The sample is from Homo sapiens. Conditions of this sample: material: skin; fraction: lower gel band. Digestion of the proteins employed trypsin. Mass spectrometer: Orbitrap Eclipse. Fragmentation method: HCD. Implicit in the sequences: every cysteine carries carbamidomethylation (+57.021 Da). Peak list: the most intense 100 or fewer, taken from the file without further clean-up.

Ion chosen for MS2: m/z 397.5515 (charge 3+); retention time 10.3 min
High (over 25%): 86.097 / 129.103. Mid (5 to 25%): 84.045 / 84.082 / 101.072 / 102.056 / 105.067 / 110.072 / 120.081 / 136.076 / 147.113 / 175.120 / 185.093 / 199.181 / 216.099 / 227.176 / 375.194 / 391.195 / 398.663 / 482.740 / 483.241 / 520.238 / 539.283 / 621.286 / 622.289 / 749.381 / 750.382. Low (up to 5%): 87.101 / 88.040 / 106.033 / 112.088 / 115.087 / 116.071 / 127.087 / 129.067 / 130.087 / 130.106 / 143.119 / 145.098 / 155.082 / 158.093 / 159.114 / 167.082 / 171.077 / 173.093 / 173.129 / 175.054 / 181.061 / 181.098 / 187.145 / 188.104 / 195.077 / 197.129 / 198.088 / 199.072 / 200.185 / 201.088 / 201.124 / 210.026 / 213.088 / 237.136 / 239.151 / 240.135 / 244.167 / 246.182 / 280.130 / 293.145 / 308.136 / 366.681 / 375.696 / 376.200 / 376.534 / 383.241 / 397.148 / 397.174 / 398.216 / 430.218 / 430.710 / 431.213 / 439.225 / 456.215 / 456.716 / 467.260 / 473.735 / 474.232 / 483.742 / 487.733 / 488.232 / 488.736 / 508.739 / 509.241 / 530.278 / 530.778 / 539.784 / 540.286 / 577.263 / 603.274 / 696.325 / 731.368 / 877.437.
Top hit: LLSQKTESER
Probability correct: 99%
Modified residues: none
Formula: C49H87N15O19
Share of listed intensity explained: 65%
Bond coverage: 8 of 9
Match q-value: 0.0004
Protein match: Envoplakin (EVPL, Q92817)
Annotation: imm. E-H2O = 84.045, imm. K-NH3 = 84.082, imm. L/I = 86.097, imm. L/I iso1 = 87.101, imm. Q = 101.072, imm. E = 102.056, imm. R-NH3 = 112.088, y(1)-NH3 = 158.093, int. LS-CO = 173.129, y(1) = 175.120, int. SQ-CO = 188.104, int. SQ-H2O = 198.088, a(2) = 199.181, a(2) iso1 = 200.185, int. LS = 201.124, int. SQ = 216.099, b(2) = 227.176, y(6)-NH3²⁺ = 366.681, y(6)²⁺ = 375.194, y(6)²⁺ iso1 = 375.696, y(6)²⁺ iso2 = 376.200, y(3) = 391.195, y(7)-H2O²⁺ = 430.218, y(7)-NH3²⁺ = 430.710, y(7)-NH3²⁺ iso1 = 431.213, y(7)²⁺ = 439.225, y(8)-H2O²⁺ = 473.735, y(8)²⁺ = 482.740, y(8)²⁺ iso1 = 483.241, y(8)²⁺ iso2 = 483.742, y(4) = 520.238, y(9)-H2O²⁺ = 530.278, y(9)-H2O²⁺ iso1 = 530.778, y(9)²⁺ = 539.283, y(9)²⁺ iso1 = 539.784, y(9)²⁺ iso2 = 540.286, y(5)-H2O = 603.274, y(5) = 621.286, y(5) iso1 = 622.289, y(6)-H2O = 731.368, y(6) = 749.381, y(6) iso1 = 750.382, y(7) = 877.437